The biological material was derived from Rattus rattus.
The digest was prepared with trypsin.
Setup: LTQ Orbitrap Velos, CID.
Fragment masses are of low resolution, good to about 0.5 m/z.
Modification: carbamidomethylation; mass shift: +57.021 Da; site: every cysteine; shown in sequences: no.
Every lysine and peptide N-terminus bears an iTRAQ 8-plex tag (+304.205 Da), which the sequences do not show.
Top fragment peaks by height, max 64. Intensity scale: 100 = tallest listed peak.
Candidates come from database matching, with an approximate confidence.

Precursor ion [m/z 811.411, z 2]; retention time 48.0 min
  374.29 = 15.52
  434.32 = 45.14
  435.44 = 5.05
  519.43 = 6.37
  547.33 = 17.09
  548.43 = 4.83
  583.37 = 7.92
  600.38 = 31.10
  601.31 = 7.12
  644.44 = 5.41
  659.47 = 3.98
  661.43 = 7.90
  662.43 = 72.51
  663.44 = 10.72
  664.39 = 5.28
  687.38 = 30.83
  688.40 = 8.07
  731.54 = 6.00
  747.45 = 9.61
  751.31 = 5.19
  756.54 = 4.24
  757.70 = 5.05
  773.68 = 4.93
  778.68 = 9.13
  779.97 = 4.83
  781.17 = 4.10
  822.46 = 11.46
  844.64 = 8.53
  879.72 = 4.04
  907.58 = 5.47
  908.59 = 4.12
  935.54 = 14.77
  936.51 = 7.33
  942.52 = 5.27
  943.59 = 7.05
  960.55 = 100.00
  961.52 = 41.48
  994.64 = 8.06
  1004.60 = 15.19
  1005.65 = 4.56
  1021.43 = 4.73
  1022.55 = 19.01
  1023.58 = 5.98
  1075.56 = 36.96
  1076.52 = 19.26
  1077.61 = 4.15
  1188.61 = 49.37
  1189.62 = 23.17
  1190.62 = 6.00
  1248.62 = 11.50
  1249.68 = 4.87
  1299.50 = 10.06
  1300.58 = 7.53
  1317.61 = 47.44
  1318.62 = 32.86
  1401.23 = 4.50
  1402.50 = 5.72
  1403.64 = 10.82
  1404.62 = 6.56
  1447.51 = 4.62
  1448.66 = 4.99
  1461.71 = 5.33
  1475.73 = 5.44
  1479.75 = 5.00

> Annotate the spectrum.
y3	374.29
b1	434.32
b1 iso1	435.44
a2	519.43
b2	547.33
b2 iso1	548.43
y5-NH3	583.37
y5	600.38
y5 iso1	601.31
b3-H2O	644.44
b3	662.43
b3 iso1	663.44
y6	687.38
y6 iso1	688.40
b4	822.46
a5	907.58
b5	935.54
b5 iso1	936.51
y8-H2O	942.52
y8	960.55
y8 iso1	961.52
a6	994.64
b6-H2O	1004.60
b6-H2O iso1	1005.65
b6	1022.55
b6 iso1	1023.58
y9	1075.56
y9 iso1	1076.52
y10	1188.61
y10 iso1	1189.62
b8	1248.62
b8 iso1	1249.68

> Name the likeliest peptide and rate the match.
EIDCLSPEAQR - 99%